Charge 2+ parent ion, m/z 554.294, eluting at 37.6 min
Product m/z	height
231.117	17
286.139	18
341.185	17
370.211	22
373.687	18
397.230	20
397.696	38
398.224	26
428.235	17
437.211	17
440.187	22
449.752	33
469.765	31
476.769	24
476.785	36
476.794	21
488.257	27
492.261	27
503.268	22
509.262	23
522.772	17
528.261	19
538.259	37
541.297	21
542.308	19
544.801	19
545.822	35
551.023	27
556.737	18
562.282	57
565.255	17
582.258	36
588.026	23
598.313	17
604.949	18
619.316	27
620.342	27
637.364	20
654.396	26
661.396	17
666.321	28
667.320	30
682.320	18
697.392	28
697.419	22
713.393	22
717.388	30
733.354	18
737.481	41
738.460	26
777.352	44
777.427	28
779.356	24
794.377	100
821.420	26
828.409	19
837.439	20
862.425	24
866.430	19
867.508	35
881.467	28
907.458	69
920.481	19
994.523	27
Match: SLLQQTFDR
Chance of being right: 0.50
Lower-ranked matches: SLIQQTFDR (0.50)
Mass alone cannot separate the I and L versions.
Precursor neutral mass: 1106.573 Da
Marked peaks under the best match: 794.377 y6; 907.458 y7; 777.352 y6-NH3; 397.696 y6++; 538.259 y4; 666.321 y5; 437.211 y3

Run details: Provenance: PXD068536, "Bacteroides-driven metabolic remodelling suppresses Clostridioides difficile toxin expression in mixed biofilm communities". Source organism: Phocaeicola dorei CL02T00C15. Conditions of this sample: strain: CL02T00C15; medium: SAB+ broth. The sample was digested using trypsin. Instrument = timsTOF Pro.